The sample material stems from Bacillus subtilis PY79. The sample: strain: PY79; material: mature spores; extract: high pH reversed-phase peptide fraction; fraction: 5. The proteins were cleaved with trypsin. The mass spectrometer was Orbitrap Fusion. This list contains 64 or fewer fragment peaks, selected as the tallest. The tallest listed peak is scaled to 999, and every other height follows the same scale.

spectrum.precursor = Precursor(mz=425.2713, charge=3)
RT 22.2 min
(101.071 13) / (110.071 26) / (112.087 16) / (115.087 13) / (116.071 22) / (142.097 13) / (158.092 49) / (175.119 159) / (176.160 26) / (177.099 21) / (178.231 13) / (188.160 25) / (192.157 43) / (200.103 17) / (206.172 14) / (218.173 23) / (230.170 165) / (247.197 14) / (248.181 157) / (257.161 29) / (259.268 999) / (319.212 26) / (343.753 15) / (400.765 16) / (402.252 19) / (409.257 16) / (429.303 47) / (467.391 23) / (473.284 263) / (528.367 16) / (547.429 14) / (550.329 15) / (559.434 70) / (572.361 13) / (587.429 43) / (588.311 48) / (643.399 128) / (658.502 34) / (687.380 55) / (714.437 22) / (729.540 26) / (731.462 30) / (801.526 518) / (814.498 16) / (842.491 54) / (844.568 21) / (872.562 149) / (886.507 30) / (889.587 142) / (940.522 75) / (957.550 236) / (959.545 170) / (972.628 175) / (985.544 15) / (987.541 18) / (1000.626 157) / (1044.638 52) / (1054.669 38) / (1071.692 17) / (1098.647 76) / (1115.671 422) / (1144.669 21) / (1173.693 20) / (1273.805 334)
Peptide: [TMT6plex]-K[TMT6plex]VN[Deamidated]AQVR
Conf.: firm, 99%
Mods: a TMT 6/10/11-plex tag on the N-terminus, a TMT 6/10/11-plex tag on K1 and deamidation on N3
Formula: C50[13C]8H102N14[15N]2O15
Monoisotopic mass: 1272.7920 Da
Bond coverage: 6 of 6
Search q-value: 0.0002
From protein: Pyridoxal 5'-phosphate synthase subunit PdxS (pdxS, P37527)
Protein positions: 166-172
Order not fixed by the main ion series: none
Peak identities:
(101.071 13) Q immonium / (110.071 26) ? / (112.087 16) R-NH3 immonium / (115.087 13) ? / (116.071 22) ? / (142.097 13) ? / (158.092 49) y1-NH3 / (175.119 159) y1 / (176.160 26) ? / (177.099 21) ? / (178.231 13) ? / (188.160 25) ? / (192.157 43) ? / (200.103 17) ? / (206.172 14) ? / (218.173 23) ? / (230.170 165) whole tag / (247.197 14) ? / (248.181 157) ? / (257.161 29) y2-NH3 / (259.268 999) ? / (319.212 26) ? / (343.753 15) b2(2+) / (400.765 16) ? / (402.252 19) ? / (409.257 16) ? / (429.303 47) ? / (467.391 23) ? / (473.284 263) y4 / (528.367 16) ? / (547.429 14) ? / (550.329 15) ? / (559.434 70) a1 / (572.361 13) ? / (587.429 43) b1 / (588.311 48) y5 / (643.399 128) ? / (658.502 34) a2 / (687.380 55) y6 / (714.437 22) ? / (729.540 26) ? / (731.462 30) ? / (801.526 518) b3 / (814.498 16) ? / (842.491 54) ? / (844.568 21) a4 / (872.562 149) b4 / (886.507 30) ? / (889.587 142) ? / (940.522 75) ? / (957.550 236) ? / (959.545 170) ? / (972.628 175) a5 / (985.544 15) ? / (987.541 18) ? / (1000.626 157) b5 / (1044.638 52) ? / (1054.669 38) ? / (1071.692 17) ? / (1098.647 76) ? / (1115.671 422) ? / (1144.669 21) ? / (1173.693 20) ? / (1273.805 334) p